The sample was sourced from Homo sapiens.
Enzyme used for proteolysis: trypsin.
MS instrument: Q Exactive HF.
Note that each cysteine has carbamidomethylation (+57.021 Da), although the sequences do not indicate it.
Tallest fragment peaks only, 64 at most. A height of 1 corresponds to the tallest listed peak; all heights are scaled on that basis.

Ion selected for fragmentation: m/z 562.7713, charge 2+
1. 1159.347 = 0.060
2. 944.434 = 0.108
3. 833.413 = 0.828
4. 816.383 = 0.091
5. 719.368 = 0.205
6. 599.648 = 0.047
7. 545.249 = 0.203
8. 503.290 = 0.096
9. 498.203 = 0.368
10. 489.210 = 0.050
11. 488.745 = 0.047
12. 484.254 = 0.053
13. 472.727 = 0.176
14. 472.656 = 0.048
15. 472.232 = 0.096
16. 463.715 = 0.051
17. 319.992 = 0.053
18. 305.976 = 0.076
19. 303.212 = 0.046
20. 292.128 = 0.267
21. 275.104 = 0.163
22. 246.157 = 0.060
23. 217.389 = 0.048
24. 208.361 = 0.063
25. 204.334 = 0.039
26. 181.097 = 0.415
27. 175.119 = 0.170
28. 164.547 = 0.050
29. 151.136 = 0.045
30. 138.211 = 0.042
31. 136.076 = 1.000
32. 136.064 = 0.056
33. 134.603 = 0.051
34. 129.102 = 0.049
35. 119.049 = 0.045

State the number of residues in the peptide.
Length: 9 residues.

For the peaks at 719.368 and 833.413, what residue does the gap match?
The separation is 114.045, consistent with asparagine (N) at residue mass 114.043.

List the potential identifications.
1. YQNSEEKAR (prob. 0.99)

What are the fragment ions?
136.076 (Imm-Y) | 175.119 (y1) | 246.157 (y2) | 275.104 (b2-NH3) | 292.128 (b2) | 472.232 (y8-H2O^2) | 472.727 (y8-NH3^2) | 503.290 (y4) | 719.368 (y6) | 816.383 (y7-NH3) | 833.413 (y7) | 944.434 (y8-NH3)

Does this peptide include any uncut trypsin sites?
Number missed: 1, directly after K7.

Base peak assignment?
At m/z 136.076 the ion is Imm-Y, which denotes the immonium ion of tyrosine.